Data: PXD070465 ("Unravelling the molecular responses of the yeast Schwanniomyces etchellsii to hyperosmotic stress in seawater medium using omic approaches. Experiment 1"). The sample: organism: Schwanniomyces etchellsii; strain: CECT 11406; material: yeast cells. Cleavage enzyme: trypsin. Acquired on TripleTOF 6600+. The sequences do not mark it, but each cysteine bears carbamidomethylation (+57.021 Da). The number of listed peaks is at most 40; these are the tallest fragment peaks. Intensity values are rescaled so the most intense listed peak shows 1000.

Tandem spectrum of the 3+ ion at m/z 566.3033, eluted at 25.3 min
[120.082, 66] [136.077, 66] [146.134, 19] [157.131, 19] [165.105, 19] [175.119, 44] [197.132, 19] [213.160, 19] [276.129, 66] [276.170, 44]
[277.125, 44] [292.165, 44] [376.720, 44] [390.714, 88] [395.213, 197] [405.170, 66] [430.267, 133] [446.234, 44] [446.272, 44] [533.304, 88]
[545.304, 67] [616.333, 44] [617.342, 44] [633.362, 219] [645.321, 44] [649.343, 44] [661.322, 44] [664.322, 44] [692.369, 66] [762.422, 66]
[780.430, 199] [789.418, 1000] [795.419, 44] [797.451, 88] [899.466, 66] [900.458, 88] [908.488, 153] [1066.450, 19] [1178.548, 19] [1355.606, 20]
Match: YKVIEFQPFDPVSK
How sure: 0.99
Chemical formula: C82H121N17O22
Calculated monoisotopic mass: 1695.8872 Da
Precursor error: +0.5 ppm
Intensity explained: 75%
Bond coverage: 7 of 13
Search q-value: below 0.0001
Stretches of unproven order: Y1-K2, V3-E5, P11-K14
Ions assigned: y4 (430.267) | y5 +D (545.304) | y6 +F (692.369) | y7 +P (789.418) | y7(2+) (395.213) | b2 +YK (292.165) | b5 +VIE (633.362) | b6 +F (780.430) | b6(2+) (390.714) | b7 +Q (908.488) | y8-H2O (899.466) | y8-NH3 (900.458) | y11-NH3(2+) (645.321) | b5-NH3 (616.333) | b6-H2O (762.422) | b7-NH3(2+) (446.234) | int(VI) (213.160) | F immonium (120.082) | Y immonium (136.077)